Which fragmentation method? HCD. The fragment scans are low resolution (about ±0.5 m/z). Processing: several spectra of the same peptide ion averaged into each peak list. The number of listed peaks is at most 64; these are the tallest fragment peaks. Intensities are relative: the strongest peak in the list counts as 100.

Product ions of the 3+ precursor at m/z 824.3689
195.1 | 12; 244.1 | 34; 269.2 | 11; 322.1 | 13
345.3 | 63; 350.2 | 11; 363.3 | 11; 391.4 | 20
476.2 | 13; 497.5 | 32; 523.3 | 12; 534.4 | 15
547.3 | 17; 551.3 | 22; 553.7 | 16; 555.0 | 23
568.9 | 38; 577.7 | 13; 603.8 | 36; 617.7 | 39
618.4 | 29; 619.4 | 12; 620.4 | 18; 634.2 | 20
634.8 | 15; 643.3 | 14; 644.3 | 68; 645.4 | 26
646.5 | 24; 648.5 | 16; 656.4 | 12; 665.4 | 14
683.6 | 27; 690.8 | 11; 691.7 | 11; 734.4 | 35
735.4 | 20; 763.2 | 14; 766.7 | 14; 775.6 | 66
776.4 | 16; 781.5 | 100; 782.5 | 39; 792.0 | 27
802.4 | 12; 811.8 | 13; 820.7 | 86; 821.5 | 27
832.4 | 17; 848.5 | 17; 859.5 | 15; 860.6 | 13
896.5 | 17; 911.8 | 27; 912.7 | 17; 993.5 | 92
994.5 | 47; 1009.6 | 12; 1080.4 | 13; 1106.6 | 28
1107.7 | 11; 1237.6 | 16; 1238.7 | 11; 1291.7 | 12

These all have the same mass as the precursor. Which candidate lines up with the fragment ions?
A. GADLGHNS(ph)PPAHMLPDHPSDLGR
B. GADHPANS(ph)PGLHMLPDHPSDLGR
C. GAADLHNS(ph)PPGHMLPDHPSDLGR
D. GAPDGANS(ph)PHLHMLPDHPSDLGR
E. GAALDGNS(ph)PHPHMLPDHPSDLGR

A.

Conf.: firm
Interpreted peaks: [(781.5, "y7+"), (993.5, "y9+"), (820.7, "y15++"), (644.3, "y6+"), (345.3, "y3+"), (994.5, "y9+ isotope"), (617.7, "b12++"), (782.5, "y7+ isotope"), (568.9, "b12-H3PO4++"), (734.4, "b8-H3PO4+"), (244.1, "b3+"), (497.5, "y9++"), (1106.6, "y10+"), (683.6, "b13++"), (792.0, "prec-H3PO4+++"), (645.4, "y6+ isotope"), (551.3, "b6+"), (391.4, "y7++"), (634.2, "b13-H3PO4++"), (735.4, "b8-H3PO4+ isotope"), (896.5, "y8+"), (832.4, "b8+"), (547.3, "y5+"), (1237.6, "y11+"), (766.7, "b22+++"), (665.4, "b7+"), (523.3, "a6+"), (1107.7, "y10+ isotope"), (1238.7, "y11+ isotope")]